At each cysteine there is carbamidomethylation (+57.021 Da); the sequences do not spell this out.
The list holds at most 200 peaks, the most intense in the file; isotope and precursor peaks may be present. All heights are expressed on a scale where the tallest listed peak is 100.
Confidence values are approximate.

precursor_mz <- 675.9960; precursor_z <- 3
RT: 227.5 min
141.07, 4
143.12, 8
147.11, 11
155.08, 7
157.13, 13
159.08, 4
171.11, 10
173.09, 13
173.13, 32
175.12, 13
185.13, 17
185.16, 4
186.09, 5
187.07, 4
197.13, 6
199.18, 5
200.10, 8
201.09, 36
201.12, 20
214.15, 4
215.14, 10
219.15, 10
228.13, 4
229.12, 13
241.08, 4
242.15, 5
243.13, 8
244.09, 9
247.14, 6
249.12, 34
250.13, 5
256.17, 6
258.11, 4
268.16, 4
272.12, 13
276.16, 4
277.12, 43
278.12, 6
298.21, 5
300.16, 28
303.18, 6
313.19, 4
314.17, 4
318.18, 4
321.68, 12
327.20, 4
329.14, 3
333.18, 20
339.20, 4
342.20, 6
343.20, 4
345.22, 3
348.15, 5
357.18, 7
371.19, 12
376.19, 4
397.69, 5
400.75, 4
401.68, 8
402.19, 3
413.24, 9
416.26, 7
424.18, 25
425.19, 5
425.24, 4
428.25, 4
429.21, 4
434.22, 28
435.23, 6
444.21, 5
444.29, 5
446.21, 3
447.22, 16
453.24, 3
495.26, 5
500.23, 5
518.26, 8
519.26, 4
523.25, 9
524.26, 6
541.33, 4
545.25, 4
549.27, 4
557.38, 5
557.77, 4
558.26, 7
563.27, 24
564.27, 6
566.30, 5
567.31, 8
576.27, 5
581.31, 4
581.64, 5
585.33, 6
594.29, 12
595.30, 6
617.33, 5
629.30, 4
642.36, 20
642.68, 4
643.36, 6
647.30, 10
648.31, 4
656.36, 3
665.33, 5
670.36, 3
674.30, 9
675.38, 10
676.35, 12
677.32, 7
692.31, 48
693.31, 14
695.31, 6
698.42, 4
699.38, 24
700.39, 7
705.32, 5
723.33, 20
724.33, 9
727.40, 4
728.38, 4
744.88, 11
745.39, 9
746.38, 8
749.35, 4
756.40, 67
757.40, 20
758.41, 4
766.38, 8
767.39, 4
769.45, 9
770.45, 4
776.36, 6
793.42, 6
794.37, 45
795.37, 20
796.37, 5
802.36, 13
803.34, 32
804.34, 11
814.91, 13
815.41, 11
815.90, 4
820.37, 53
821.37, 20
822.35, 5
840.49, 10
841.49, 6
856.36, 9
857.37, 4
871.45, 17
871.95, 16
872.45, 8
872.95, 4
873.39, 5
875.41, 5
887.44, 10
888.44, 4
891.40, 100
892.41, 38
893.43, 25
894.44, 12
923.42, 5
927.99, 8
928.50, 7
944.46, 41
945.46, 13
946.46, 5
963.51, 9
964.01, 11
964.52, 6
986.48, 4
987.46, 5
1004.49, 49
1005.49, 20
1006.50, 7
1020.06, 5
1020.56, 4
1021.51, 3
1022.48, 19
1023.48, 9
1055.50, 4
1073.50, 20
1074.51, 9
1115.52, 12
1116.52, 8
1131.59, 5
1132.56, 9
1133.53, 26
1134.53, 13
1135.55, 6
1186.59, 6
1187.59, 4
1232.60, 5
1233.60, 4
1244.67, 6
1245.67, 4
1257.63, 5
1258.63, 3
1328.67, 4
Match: FEFVAEAVQ[Deamidated]LAQEETGEK, probability 0.95
PTMs: deamidation on Q9
Molecular formula: C90H136N20O33
Monoisotopic mass: 2024.9579 Da
Precursor error: +4.1 ppm
Cleavages seen: 16 of 17
Observed mass: 2024.966 Da
Residues whose order the peaks leave open: F1-E2
Labelled peaks: 141.07 int TG-H2O, 143.12 int VA-CO, 147.11 y1, 157.13 int LA-CO, 159.08 int TG, 171.11 int VA, 173.09 int AE-CO, 185.13 int LA, 187.07 int GE, 200.10 int AQ, 201.09 int AE, 201.12 int VQ[Deamidated]-CO, 215.14 int Q[Deamidated]L-CO, 219.15 int FV-CO, 229.12 int VQ[Deamidated], 243.13 int Q[Deamidated]L, 247.14 int FV, 249.12 a2, 250.13 a2+i, 258.11 int QE, 272.12 int AEA, 276.16 y2, 277.12 b2, 278.12 b2+i, 300.16 int VAE, 313.19 int LAQ, 314.17 int Q[Deamidated]LA, 318.18 int FVA, 329.14 int AQE, 333.18 y3, 342.20 int VQ[Deamidated]L, 371.19 int VAEA, 376.19 int EFV, 401.68 y7-H2O²⁺, 402.19 y7-H2O²⁺+i, 413.24 int AVQ[Deamidated]L, 424.18 b3, 425.19 b3+i, 434.22 y4, 435.23 y4+i, 446.21 y8²⁺, 447.22 int EFVA, 523.25 b4, 545.25 y5-H2O, 558.26 y10-H2O²⁺, 563.27 y5, 564.27 y5+i, 594.29 b5, 595.30 b5+i, 674.30 y6-H2O, 692.31 y6, 693.31 y6+i, 723.33 b6, 724.33 b6+i, 766.38 a7, 776.36 b7-H2O, 794.37 b7, 795.37 b7+i, 796.37 b7+2i, 802.36 y7-H2O, 803.34 y7-NH3, 804.34 y7-NH3+i, 820.37 y7, 821.37 y7+i, 873.39 y8-H2O, 891.40 y8, 892.41 y8+i, 893.43 b8, 986.48 y9-H2O, 987.46 y9-NH3, 1004.49 y9, 1005.49 y9+i, 1006.50 y9+2i, 1022.48 b9, 1023.48 b9+i, 1115.52 y10-H2O, 1116.52 y10-H2O+i, 1133.53 y10, 1134.53 y10+i, 1135.55 y10+2i, 1232.60 y11, 1233.60 y11+i

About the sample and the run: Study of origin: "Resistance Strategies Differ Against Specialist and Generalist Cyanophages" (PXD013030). The protease used was trypsin. The fragmentation method was HCD, and the measurements were made on Q Exactive.